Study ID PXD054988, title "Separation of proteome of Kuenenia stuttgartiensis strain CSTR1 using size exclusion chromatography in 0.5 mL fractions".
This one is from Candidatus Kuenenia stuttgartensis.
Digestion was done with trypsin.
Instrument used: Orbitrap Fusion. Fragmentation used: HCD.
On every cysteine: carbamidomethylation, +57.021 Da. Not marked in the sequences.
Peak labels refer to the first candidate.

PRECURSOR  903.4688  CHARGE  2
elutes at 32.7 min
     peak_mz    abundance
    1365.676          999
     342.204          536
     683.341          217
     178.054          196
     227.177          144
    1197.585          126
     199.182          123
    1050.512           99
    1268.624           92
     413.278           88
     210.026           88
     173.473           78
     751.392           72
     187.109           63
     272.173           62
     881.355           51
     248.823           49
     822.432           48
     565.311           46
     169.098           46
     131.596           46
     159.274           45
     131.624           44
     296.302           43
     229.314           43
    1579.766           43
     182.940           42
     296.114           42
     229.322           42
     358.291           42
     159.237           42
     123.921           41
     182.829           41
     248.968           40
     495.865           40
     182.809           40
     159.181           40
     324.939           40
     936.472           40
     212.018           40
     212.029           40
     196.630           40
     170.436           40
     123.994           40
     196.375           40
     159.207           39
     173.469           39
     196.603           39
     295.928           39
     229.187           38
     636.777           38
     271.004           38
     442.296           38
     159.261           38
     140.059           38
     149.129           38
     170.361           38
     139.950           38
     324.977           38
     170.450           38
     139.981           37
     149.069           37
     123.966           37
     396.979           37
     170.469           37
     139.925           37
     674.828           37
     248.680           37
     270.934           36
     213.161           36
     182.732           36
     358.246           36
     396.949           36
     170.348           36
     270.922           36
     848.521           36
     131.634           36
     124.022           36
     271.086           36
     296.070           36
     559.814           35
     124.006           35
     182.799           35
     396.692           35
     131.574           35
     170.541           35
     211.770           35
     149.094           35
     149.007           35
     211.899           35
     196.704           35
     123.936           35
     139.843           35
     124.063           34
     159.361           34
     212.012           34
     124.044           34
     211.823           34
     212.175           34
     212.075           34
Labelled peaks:
565.31 → y(4)
751.39 → y(5)
822.43 → y(6)
936.47 → y(7)
1050.51 → y(8)
1197.59 → y(9)
1268.62 → y(10)
1365.68 → y(11)
683.34 → y(11) 2+
1579.77 → y(13)
227.18 → b(2)
342.20 → b(3)
674.83 → y(11)-NH3 2+
199.18 → a(2)
169.10 → internal PA
Peptide candidates:
#1 ILDVPAFNNAWNIYR | 99%
PTMs: none
Formula: C85H124N22O22
Mass error: -1.7 ppm
Matched intensity: 43%
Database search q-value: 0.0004
Protein: Globin-sensor domain-containing protein (KsCSTR_03340, Q1PXZ5)
Organism: Kuenenia stuttgartiensis